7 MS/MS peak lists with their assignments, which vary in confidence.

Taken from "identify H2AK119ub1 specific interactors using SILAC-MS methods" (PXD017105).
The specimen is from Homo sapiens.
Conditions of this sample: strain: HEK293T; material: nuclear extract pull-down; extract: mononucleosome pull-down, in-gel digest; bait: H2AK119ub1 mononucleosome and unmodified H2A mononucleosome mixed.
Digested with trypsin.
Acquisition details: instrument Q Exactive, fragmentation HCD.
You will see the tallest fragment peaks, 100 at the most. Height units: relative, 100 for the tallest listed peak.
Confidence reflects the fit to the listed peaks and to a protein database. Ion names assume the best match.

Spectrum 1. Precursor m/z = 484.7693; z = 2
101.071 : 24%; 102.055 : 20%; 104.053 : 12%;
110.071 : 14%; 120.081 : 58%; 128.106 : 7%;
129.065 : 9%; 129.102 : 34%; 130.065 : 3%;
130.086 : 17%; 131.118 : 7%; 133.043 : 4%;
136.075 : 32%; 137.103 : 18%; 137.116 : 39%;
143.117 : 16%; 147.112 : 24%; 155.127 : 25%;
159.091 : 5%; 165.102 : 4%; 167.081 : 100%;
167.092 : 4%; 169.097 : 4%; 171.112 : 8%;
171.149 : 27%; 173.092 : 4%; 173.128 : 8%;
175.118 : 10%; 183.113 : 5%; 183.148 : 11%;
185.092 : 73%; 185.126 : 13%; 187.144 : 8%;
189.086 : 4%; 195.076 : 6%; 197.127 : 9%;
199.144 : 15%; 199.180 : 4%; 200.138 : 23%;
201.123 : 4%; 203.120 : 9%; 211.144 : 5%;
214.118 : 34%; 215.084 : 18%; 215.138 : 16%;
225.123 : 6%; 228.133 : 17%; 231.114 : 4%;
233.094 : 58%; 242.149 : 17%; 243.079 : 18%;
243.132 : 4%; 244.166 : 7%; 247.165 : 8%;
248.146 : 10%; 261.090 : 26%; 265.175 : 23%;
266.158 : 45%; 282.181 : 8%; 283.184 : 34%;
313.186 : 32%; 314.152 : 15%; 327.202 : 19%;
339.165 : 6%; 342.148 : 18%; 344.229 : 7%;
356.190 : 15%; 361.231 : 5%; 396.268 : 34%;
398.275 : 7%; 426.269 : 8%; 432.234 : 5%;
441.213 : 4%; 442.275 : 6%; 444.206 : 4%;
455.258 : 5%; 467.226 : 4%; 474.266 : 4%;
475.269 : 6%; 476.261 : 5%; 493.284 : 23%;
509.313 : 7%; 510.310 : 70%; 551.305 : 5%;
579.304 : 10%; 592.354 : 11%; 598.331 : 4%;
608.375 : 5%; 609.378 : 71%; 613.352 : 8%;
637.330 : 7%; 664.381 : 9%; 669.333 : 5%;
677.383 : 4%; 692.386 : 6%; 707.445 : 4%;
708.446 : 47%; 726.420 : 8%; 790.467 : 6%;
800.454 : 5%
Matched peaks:
* 155.13 = y1
* 283.18 = y2
* 396.27 = y3
* 510.31 = y4
* 609.38 = y5
* 708.45 = y6
* 261.09 = b2
* 137.12 = y1-H2O
* 265.18 = y2-H2O
* 266.16 = y2-NH3
* 493.28 = y4-NH3
* 592.35 = y5-NH3
* 243.08 = b2-H2O
* 342.15 = b3-H2O
* 441.21 = b4-H2O
* 102.06 = a1
* 233.09 = a2
* 313.19 = internal VVN
* 327.20 = internal VNL
* 356.19 = internal NLQ
* 426.27 = internal VVNL
* 455.26 = internal VNLQ
* 101.07 = imm(Q)
* 104.05 = imm(M)
Proposed peptides:
1. EMVVNLQK(+8) 0.99

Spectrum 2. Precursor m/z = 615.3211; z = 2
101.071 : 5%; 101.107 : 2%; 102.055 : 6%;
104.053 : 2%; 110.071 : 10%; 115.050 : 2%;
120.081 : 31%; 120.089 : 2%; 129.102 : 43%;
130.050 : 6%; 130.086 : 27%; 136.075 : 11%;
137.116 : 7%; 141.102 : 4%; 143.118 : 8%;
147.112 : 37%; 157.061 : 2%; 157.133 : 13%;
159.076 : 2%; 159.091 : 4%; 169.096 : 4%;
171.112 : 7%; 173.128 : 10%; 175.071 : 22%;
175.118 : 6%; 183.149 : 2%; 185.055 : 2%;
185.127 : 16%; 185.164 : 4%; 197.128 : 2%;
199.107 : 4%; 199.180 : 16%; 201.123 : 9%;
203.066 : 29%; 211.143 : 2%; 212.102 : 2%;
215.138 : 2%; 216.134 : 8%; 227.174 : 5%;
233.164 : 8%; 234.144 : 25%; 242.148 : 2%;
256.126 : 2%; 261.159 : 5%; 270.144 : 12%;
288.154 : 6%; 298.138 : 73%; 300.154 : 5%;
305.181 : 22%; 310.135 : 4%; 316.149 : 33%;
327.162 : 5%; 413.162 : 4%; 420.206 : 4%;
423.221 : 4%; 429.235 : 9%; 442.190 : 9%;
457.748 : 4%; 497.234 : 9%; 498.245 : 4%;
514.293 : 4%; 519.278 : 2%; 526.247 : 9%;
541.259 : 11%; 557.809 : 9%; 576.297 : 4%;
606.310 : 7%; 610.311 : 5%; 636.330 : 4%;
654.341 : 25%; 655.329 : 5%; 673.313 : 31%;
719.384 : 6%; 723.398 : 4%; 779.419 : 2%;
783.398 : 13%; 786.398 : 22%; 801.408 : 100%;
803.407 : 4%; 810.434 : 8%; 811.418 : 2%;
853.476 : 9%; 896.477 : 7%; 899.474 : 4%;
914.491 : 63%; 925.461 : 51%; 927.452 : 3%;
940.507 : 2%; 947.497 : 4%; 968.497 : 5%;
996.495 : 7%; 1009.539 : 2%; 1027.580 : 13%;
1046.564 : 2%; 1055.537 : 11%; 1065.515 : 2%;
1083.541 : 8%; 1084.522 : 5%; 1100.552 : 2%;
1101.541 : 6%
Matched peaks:
* 147.11 = y1
* 234.14 = y2
* 305.18 = y3
* 442.19 = y4
* 541.26 = y5
* 654.34 = y6
* 801.41 = y7
* 914.49 = y8
* 457.75 = y8(2+)
* 1027.58 = y9
* 514.29 = y9(2+)
* 557.81 = y10(2+)
* 203.07 = b2
* 316.15 = b3
* 429.24 = b4
* 576.30 = b5
* 925.46 = b8
* 996.50 = b9
* 1083.54 = b10
* 129.10 = y1-H2O
* 130.09 = y1-NH3
* 216.13 = y2-H2O
* 636.33 = y6-H2O
* 783.40 = y7-H2O
* 896.48 = y8-H2O
* 185.06 = b2-H2O
* 298.14 = b3-H2O
* 1065.52 = b10-H2O
* 175.07 = a2
* 288.15 = a3
* 1055.54 = a10
* 606.31 = p-H2O(2+)
* 159.08 = internal AS
* 173.13 = internal SL-CO
* 199.18 = internal LI-CO
* 201.12 = internal SL
* 227.17 = internal LI
* 233.16 = internal IF-CO
* 261.16 = internal IF
* 497.23 = internal FLVD(na)
* 101.11 = imm(K)
* 120.08 = imm(F)
Proposed peptides:
1. DSLIFLVDASK + a sodium ion in place of a proton (+21.982 Da) (site open) 0.90

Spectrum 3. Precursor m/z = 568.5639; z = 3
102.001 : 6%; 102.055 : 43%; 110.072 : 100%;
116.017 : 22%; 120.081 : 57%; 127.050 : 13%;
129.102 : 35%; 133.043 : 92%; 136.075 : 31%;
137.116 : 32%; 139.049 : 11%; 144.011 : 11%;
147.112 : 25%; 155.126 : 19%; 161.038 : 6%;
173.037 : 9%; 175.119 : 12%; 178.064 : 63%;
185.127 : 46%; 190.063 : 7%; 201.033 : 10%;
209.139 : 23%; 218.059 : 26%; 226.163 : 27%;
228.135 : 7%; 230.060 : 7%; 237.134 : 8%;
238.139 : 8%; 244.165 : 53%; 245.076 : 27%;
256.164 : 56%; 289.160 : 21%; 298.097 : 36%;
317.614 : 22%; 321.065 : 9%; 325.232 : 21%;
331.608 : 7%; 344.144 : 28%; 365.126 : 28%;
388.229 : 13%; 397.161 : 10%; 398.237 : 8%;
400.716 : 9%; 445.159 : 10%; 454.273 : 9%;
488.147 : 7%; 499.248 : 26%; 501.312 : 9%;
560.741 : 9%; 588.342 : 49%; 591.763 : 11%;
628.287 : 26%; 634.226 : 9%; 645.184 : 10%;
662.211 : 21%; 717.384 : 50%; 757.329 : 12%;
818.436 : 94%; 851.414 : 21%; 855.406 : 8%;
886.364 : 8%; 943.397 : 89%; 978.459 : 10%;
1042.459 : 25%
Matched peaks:
* 185.13 = y1
* 256.16 = y2
* 499.25 = y4
* 628.29 = y5
* 757.33 = y6
* 886.36 = y7
* 943.40 = y8
* 1042.46 = y9
* 218.06 = b2
* 365.13 = b3
* 662.21 = b5
* 331.61 = b5(2+)
* 133.04 = a1
* 190.06 = a2
* 397.16 = internal C(cam)HV
* 445.16 = internal FC(cam)H
* 102.06 = imm(E)
* 110.07 = imm(H)
* 120.08 = imm(F)
Proposed peptides:
1. C(cam)GFC(cam)HVGEEENEAR(+10) 0.99

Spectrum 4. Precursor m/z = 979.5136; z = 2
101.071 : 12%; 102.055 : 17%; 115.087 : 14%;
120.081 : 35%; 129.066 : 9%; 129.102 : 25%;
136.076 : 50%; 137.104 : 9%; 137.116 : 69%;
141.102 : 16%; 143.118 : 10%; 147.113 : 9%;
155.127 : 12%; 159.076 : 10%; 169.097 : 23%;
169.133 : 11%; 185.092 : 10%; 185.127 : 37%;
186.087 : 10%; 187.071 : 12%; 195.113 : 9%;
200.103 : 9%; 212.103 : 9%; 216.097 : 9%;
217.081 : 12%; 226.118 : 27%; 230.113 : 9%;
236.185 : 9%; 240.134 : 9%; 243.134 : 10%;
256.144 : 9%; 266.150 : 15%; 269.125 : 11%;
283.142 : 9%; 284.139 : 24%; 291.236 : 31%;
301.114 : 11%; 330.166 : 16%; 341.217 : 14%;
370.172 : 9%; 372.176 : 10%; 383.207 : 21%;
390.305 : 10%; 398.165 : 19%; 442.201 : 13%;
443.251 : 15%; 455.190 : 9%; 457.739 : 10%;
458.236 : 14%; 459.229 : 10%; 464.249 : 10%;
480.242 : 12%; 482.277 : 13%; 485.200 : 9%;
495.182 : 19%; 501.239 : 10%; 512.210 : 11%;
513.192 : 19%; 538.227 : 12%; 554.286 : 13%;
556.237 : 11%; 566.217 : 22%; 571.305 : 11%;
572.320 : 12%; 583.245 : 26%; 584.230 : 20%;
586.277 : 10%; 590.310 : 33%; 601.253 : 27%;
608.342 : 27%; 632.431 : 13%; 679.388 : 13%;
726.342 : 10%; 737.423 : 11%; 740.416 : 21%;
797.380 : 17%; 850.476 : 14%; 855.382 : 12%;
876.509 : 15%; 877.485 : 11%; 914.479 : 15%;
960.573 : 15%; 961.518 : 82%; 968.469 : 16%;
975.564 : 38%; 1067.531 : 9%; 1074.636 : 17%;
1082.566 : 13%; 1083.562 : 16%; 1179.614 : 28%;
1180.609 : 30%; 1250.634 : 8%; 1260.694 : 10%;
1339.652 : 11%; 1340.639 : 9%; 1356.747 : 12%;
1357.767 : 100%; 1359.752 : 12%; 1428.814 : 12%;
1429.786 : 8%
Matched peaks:
* 155.13 = y1
* 291.24 = y2
* 390.31 = y3
* 632.43 = y5
* 975.56 = y8
* 1074.64 = y9
* 1357.77 = y11
* 679.39 = y11(2+)
* 1428.81 = y12
* 129.07 = b2
* 230.11 = b3
* 601.25 = b7
* 137.12 = y1-H2O
* 212.10 = b3-H2O
* 269.13 = b4-H2O
* 398.17 = b5-H2O
* 512.21 = b6-H2O
* 513.19 = b6-NH3
* 583.25 = b7-H2O
* 584.23 = b7-NH3
* 101.07 = a2
* 216.10 = internal GTG
* 283.14 = internal NAP
* 301.11 = internal GEN
* 383.21 = internal PWV
* 482.28 = internal PWVV
* 726.34 = internal PWVVED
* 102.06 = imm(E)
Proposed peptides:
1. AGTGENAPWVVEDELVK(+8)K(+8) 0.99

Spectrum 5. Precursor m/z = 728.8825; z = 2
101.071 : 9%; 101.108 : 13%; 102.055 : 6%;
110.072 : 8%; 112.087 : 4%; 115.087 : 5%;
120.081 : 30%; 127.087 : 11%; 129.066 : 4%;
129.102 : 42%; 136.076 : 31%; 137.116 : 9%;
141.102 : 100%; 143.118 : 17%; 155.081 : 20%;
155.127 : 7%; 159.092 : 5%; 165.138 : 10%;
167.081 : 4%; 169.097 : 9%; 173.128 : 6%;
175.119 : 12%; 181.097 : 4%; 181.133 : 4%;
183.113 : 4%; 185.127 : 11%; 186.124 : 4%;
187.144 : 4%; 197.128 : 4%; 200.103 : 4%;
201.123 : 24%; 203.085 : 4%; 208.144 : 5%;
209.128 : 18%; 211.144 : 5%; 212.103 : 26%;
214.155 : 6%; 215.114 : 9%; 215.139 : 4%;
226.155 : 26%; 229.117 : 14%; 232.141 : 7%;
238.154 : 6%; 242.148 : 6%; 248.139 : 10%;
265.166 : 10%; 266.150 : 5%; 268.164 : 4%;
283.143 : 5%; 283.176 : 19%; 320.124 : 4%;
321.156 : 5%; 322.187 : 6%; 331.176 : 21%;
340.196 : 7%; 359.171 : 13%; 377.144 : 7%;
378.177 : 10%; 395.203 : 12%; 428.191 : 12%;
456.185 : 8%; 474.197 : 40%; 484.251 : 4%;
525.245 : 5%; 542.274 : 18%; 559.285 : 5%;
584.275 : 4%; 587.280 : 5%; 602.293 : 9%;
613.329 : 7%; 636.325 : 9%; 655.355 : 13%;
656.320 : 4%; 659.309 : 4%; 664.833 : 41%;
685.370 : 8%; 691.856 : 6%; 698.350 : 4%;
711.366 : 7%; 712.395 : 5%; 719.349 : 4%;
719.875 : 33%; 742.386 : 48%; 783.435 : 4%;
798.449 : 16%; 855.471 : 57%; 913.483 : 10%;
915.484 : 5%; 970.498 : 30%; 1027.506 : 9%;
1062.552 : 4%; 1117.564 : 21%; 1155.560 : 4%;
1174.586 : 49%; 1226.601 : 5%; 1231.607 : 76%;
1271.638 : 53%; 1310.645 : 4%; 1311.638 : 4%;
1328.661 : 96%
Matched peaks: no assignments
Proposed peptides: unidentified

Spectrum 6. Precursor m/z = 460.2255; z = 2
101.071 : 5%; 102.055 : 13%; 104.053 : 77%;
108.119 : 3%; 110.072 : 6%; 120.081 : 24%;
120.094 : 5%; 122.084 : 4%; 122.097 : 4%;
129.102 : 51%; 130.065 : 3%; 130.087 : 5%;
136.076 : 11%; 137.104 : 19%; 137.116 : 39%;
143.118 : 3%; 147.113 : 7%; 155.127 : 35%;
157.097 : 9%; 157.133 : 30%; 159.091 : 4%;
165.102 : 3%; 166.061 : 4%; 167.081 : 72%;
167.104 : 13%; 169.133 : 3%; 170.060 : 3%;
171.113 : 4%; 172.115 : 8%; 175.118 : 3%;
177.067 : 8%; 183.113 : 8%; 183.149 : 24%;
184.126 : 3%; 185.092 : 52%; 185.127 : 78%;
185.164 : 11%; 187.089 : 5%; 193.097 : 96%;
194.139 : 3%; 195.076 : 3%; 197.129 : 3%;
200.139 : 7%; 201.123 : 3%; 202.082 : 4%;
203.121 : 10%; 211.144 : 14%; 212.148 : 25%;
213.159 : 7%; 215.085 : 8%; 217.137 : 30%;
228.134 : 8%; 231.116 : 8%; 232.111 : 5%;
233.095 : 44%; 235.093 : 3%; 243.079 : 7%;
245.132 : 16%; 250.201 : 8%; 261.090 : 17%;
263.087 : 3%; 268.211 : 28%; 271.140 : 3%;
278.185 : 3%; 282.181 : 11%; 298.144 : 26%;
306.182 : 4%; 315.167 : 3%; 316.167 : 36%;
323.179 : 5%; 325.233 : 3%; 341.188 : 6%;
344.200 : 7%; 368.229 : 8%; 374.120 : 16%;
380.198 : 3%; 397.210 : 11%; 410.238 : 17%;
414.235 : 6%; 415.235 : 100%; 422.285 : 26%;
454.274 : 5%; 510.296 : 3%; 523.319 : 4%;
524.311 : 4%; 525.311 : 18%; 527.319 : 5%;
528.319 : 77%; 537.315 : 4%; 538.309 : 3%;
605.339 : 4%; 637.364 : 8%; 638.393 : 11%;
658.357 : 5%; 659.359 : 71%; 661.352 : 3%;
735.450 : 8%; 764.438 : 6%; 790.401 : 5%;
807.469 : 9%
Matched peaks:
* 185.13 = y1
* 316.17 = y2
* 415.24 = y3
* 528.32 = y4
* 659.36 = y5
* 790.40 = y6
* 261.09 = b2
* 243.08 = b2-H2O
* 374.12 = b3-H2O
* 102.06 = a1
* 233.10 = a2
* 344.20 = internal MIV
* 104.05 = imm(M)
Proposed peptides:
1. EMMIVMR(+10) 0.99

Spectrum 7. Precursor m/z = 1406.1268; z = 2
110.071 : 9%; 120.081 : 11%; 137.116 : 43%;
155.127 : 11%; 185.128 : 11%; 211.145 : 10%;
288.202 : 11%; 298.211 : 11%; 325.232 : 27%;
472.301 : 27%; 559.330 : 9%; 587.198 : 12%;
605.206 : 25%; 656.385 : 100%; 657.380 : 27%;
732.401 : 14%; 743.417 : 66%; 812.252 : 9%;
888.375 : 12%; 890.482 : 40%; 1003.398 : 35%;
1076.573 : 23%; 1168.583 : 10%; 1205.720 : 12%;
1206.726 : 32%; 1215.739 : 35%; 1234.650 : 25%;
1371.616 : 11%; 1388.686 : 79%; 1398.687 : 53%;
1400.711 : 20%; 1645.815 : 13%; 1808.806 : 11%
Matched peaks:
* 155.13 = y1
* 325.23 = y3
* 472.30 = y4
* 559.33 = y5
* 656.39 = y6
* 743.42 = y7
* 890.48 = y8
* 1076.57 = y10
* 1234.65 = y12
* 605.21 = b6
* 888.38 = b8
* 1003.40 = b9
* 137.12 = y1-H2O
* 587.20 = b6-H2O
* 120.08 = imm(F)
Proposed peptides:
1. SEDDSAK(+8)FDSNEEDSASVFSPSFGLK(+8) 0.90